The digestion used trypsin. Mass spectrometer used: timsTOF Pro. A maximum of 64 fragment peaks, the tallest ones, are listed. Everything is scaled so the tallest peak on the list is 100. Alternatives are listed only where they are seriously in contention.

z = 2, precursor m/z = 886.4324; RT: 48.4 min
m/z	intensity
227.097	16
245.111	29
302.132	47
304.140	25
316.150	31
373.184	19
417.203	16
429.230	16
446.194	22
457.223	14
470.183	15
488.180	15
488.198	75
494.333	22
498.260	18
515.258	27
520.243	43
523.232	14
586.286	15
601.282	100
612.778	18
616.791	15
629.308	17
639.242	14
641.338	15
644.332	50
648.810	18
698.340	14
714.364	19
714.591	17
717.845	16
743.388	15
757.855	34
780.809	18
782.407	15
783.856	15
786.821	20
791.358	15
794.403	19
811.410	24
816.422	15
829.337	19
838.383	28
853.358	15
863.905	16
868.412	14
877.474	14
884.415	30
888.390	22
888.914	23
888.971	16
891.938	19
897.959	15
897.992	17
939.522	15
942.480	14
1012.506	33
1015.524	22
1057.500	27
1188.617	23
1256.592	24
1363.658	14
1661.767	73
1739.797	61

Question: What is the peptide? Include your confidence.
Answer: SLSEVQADDLILDAGPE (very high, 99%)

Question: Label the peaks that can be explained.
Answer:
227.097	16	?
245.111	29	y2
302.132	47	y3
304.140	25	?
316.150	31	int(SEV)
373.184	19	?
417.203	16	b4
429.230	16	?
446.194	22	?
457.223	14	?
470.183	15	y5-H2O
488.180	15	?
488.198	75	y5
494.333	22	?
498.260	18	b5-H2O
515.258	27	?
520.243	43	?
523.232	14	?
586.286	15	?
601.282	100	y6
612.778	18	?
616.791	15	?
629.308	17	?
639.242	14	?
641.338	15	?
644.332	50	b6
648.810	18	?
698.340	14	b7-NH3
714.364	19	y7
714.591	17	?
717.845	16	?
743.388	15	?
757.855	34	?
780.809	18	?
782.407	15	?
783.856	15	?
786.821	20	?
791.358	15	?
794.403	19	?
811.410	24	?
816.422	15	?
829.337	19	?
838.383	28	?
853.358	15	?
863.905	16	?
868.412	14	?
877.474	14	?
884.415	30	?
888.390	22	?
888.914	23	?
888.971	16	?
891.938	19	?
897.959	15	?
897.992	17	?
939.522	15	?
942.480	14	y9
1012.506	33	?
1015.524	22	?
1057.500	27	y10
1188.617	23	?
1256.592	24	y12
1363.658	14	?
1661.767	73	?
1739.797	61	?

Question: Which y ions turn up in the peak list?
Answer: y2, y3, y5, y6, y7, y9, y10 and y12.

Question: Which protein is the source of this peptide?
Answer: Phosphoglycerate kinase (pgk, B8H4J9), residues 282 to 298.

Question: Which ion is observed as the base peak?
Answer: m/z 601.282 is y6: the last 6 residues (LDAGPE), charge 1+.